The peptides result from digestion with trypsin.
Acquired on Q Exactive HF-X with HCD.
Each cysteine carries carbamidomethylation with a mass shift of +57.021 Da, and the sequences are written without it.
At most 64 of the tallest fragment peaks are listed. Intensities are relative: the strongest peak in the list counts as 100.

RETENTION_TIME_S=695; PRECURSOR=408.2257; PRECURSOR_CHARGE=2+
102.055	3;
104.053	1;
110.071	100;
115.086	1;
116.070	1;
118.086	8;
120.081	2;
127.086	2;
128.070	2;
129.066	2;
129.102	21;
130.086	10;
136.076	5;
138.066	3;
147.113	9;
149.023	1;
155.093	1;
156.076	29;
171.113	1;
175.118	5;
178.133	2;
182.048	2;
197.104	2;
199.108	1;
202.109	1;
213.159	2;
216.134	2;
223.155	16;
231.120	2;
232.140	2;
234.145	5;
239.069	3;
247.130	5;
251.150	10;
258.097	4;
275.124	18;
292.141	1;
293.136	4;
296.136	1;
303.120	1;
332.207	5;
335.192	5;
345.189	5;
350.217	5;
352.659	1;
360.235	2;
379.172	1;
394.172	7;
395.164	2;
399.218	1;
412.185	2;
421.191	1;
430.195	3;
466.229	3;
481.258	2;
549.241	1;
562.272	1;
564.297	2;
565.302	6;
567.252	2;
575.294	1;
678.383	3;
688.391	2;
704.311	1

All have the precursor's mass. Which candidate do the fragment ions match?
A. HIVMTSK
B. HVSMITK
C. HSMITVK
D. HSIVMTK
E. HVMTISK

Answer: A (HIVMTSK). Matched b and y ions: 9 for A, 2 for B, 2 for C, 2 for D and 3 for E.

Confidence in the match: high
Annotated peaks: 104.053 = immonium M; 110.071 = immonium H; 129.102 = y1-H2O+; 130.086 = y1-NH3+; 147.113 = y1+; 213.159 = IV internal; 216.134 = y2-H2O+; 223.155 = a2+; 234.145 = y2+; 251.150 = b2+; 332.207 = b3-H2O+; 335.192 = y3+; 350.217 = b3+; 399.218 = parent-H2O++; 466.229 = y4+; 481.258 = b4+; 564.297 = b5-H2O+; 565.302 = y5+; 678.383 = y6+